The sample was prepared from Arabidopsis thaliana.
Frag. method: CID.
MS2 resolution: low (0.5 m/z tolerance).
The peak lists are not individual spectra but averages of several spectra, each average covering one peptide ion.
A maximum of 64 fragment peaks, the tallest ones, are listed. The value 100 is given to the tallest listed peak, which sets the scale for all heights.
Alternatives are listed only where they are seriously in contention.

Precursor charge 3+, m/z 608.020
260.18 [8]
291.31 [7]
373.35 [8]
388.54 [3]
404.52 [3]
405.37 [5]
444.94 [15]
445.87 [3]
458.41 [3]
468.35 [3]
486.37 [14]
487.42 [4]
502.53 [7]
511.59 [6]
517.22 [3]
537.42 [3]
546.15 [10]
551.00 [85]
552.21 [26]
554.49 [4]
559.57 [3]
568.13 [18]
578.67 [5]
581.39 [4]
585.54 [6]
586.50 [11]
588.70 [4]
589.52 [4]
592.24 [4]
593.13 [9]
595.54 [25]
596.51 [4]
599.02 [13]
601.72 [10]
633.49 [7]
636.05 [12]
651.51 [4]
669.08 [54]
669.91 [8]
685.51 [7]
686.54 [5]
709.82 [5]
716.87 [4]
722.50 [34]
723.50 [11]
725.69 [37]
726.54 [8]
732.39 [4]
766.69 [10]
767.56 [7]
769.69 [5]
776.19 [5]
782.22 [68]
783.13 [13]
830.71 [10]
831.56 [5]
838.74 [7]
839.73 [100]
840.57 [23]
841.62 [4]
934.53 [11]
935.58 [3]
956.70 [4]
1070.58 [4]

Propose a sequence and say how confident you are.
(itraq4)-DLLFVRPDAVFNK(itraq4) 99%

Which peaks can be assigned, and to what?
291.31 y1; 405.37 y2; 651.51 y4; 722.50 y5; 934.53 y7; 546.15 y8++; 595.54 y9++; 669.08 y10++; 725.69 y11++; 782.22 y12++; 260.18 b1; 373.35 b2; 486.37 b3; 732.39 b5; 444.94 b6++; 551.00 b8++; 636.05 b10++; 766.69 b12++; 458.41 a3; 586.50 b9++ or y9-H2O++; 487.42 b3 13C; 723.50 y5 13C; 935.58 y7 13C